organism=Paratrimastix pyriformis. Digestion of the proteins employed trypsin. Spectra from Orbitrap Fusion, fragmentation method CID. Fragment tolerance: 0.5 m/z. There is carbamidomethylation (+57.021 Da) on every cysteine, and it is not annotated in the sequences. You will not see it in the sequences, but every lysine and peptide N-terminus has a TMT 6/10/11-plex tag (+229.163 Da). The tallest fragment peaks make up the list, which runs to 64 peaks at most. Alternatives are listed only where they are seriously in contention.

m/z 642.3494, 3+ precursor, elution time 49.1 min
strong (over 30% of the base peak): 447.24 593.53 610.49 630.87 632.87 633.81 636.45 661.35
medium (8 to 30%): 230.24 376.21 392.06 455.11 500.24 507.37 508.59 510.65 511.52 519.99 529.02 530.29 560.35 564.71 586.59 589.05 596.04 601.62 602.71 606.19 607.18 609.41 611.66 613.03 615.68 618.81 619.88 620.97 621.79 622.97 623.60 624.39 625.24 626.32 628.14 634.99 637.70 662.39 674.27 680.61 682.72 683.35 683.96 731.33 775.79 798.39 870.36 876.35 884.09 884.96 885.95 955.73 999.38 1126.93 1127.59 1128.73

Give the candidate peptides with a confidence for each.
MHAATEEQHTLAK
Est. probability: 99%

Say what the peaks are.
376.21 y1
447.24 y2
500.24 b7++
560.35 y3
564.71 b8++
632.87 b9++
636.45 p-H2O+++
661.35 y4
662.39 y4 iso1
674.27 b10-H2O++
683.35 b10++
775.79 b12++
798.39 y5
870.36 b6
999.38 b7

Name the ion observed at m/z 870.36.
The identity of the m/z 870.36 peak is b6: the first 6 residues (MHAATE), charge 1+.

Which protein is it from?
Nucleoprotein TPR (PAPYR_10645, A0ABQ8U850), residues 1293 to 1305.